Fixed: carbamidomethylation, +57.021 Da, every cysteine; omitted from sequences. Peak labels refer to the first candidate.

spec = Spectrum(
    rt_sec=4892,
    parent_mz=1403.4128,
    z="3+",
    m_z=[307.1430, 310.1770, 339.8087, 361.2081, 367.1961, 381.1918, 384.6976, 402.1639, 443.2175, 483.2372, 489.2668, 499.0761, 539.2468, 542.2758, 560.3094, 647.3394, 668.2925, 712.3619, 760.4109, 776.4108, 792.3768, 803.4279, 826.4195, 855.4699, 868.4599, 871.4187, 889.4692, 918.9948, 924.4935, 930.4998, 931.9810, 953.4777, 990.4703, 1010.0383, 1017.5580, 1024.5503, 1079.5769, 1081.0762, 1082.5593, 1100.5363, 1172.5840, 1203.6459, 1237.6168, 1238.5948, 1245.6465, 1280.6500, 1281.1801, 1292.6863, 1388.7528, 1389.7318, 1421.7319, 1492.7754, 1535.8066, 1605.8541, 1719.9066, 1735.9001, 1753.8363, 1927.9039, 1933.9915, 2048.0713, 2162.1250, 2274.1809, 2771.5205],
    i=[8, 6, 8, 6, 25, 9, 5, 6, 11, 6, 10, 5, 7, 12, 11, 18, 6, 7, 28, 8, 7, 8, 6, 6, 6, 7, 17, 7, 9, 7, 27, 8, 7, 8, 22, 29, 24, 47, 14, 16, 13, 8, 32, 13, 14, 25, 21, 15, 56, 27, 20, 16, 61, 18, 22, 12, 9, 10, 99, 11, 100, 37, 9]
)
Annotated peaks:
* 2162.13 = y20
* 1933.99 = b18
* 1535.81 = y14
* 1388.75 = y13
* 1081.08 = b20^2+
* 2274.18 = b21
* 1024.55 = y19^2+
* 760.41 = y7
* 931.98 = b17^2+
* 1280.65 = b24^2+
* 1079.58 = b10
* 1017.56 = y9
* 1719.91 = y16
* 1421.73 = b13
* 647.34 = y6
* 1605.85 = b15
* 889.47 = y8
* 1492.78 = b14
* 1292.69 = b12
* 542.28 = b5
* 560.31 = y5
* 443.22 = b4
* 2048.07 = y19
* 489.27 = y4
* 924.49 = y17^2+
* 803.43 = b15^2+
* 712.36 = b7-H2O
* 361.21 = y3
* 402.16 = internal SAQD
Proposed sequence: LAEEVTSLVHGREALEQAINISQALFSGNIKELSAQDVK (confidence 99%)
Chemical formula: C183H303N51O62
Matched intensity: 68%
Bond coverage: 24 of 38

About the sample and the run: The sample: organism: Bacillus sp. For digestion, trypsin was used.